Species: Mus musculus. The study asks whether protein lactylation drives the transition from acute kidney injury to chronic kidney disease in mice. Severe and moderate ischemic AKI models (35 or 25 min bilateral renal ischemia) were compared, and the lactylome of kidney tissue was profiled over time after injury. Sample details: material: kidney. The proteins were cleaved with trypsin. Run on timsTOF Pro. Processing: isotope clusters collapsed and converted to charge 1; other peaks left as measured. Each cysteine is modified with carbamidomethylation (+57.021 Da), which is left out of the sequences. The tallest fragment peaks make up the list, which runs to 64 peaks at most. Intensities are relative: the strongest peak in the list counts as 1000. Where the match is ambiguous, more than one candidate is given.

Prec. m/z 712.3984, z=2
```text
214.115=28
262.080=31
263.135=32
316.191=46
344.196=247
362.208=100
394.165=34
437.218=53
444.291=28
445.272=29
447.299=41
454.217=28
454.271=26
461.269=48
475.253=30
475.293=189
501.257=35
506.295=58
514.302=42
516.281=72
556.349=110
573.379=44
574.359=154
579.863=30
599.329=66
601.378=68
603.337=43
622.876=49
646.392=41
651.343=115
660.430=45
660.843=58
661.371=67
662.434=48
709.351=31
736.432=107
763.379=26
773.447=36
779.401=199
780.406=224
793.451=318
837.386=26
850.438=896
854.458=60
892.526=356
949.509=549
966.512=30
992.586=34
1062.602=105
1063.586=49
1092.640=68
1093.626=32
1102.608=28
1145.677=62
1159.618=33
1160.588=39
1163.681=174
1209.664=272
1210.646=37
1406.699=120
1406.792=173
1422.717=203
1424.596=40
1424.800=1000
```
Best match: LTFLVAQK[hydroxyisobutyryl]DFR
Match probability: 90%
Modified residues: hydroxyisobutyrylation on K8; Theoretical neutral mass: 1422.7871 Da; Mass error: -3.4 ppm; Bonds covered: 8 of 10; Protein: Acetyl-CoA carboxylase 1 (Acaca, Q5SWU9)
Peak labels: y6 850.438, y7 949.509, y9 1209.664, b3-H2O 344.196, y5 779.401, b4 475.293, b5 574.359, y4 651.343, b5-H2O 556.349, y8 1062.602, b3 362.208, y3 437.218, a4 447.299, b7 773.447, y7^2+ 475.253, b9 1102.608